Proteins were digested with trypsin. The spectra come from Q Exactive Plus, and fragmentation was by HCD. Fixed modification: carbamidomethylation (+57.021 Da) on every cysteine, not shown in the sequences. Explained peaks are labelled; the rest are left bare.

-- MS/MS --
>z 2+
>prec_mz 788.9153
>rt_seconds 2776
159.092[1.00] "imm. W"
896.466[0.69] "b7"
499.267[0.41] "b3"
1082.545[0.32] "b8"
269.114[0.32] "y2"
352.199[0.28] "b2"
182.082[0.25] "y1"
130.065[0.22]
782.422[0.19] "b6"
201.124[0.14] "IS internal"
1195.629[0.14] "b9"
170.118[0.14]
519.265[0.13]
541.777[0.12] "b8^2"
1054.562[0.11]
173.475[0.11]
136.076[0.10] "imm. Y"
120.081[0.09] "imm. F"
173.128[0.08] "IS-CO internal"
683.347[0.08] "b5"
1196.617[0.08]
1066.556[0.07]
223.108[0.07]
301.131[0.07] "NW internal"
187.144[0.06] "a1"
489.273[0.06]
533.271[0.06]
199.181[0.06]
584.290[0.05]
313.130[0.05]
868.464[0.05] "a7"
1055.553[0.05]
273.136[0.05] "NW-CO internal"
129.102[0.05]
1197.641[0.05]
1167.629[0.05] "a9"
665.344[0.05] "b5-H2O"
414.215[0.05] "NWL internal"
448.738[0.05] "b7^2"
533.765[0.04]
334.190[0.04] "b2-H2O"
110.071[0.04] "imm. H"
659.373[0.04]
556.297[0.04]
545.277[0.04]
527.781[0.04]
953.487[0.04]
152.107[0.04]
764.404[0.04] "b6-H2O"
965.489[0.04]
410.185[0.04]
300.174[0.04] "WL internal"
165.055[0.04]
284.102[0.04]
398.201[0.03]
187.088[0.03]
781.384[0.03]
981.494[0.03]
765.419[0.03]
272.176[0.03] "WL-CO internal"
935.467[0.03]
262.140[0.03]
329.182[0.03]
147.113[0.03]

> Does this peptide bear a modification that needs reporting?
Yes, the following: hydroxyisobutyrylation on K1.

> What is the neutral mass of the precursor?
Result 1575.816 Da; calc: (m/z − 1.00728) × 2.

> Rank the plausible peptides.
K[hydroxyisobutyryl]HFPSVNWLISY
Estimated confidence: good

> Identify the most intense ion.
Assignment for m/z 159.092: imm. W, i.e. the immonium ion of tryptophan.

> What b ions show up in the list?
b2, b3, b5, b6, b7, b8 and b9.

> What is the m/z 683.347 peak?
Peak at m/z 683.347, assigned b5: the first 5 residues (KHFPS), charge 1+.

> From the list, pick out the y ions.
y1 and y2.